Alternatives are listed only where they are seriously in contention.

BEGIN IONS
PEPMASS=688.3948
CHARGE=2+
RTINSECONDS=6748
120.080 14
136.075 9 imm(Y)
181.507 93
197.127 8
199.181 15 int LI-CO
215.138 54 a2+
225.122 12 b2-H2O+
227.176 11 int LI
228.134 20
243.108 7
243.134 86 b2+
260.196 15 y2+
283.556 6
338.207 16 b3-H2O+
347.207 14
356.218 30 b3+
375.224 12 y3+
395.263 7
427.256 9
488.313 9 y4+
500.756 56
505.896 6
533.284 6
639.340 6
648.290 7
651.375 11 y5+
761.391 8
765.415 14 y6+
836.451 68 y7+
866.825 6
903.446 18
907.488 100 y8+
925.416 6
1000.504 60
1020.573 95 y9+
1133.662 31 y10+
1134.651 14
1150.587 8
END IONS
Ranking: {"ELILAANYLDIK": "almost certain"}
Formula: C64H106N14O19
Error: -0.6 ppm
Bond coverage: 9 of 11
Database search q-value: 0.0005
Protein: S-phase kinase-associated protein 1 (SKP1, P63208)
Location: 102-113
Protein's organism: Homo sapiens
Precursor neutral mass: 1374.775 Da
Order not shown by the fragments: E1-L2, I11-K12

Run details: Sample from Homo sapiens. Conditions of this sample: strain: HEK293T; material: cells; genotype: overexpression of FLAG-tagged LARS; extract: anti-FLAG affinity purification, in-gel digest of LARS band. The digesting enzyme was trypsin. Acquired on Orbitrap Eclipse.